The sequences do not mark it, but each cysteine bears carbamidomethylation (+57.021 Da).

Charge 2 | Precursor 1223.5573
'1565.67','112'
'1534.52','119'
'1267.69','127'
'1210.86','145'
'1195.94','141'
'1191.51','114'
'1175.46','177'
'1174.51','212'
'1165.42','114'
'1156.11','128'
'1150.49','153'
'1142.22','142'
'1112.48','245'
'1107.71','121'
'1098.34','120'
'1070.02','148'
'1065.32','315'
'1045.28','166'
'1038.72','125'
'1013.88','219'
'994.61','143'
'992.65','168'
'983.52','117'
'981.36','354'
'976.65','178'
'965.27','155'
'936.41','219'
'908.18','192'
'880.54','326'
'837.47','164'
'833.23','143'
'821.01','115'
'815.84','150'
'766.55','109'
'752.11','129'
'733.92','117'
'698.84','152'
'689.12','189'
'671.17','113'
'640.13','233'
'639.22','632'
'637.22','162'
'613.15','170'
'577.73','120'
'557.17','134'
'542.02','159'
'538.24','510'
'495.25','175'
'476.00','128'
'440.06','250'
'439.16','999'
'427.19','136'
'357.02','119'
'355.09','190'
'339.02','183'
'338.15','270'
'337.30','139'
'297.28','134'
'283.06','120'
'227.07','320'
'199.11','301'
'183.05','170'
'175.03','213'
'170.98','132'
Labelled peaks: 175.03 = y1, 439.16 = y3, 538.24 = y4, 639.22 = y5, 880.54 = y7, 981.36 = y8, 1112.48 = y9, 227.07 = b2, 427.19 = b4, 671.17 = b6, 199.11 = a2, 338.15 = b3-H2O or y2, 440.06 = y3 isotope, 640.13 = y5 isotope
Ranking:
#1 LIEAEDNM[+15.9949]NCQMTQITVTYR (confidence 0.95)
#2 LIEAEDNMNCQM[+15.9949]TQITVTYR (confidence 0.05)
The fragments leave the site open.
PTMs: oxidation on M8; Formula: C100H164N28O37S3; Calculated monoisotopic mass: 2445.0974 Da; Mass error: +1.1 ppm; Share of listed intensity explained: 39%; Bonds covered: 10 of 19; Protein: Small nuclear ribonucleoprotein Sm D3 (SmD3, O44437); Position in protein: 32-51; Organism: Drosophila melanogaster; Observed mass: 2445.100 Da; Residues the ladder does not order: E3-A4, E5-D6, N7-Q11, Q14-I15, T18-Y19

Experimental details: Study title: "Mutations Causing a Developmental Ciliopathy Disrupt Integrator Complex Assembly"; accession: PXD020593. The study covers Drosophila melanogaster and Homo sapiens. Sample details: strain: S2. Digest: trypsin. Acquired on Orbitrap Fusion. MS2 resolution: low (0.5 m/z tolerance).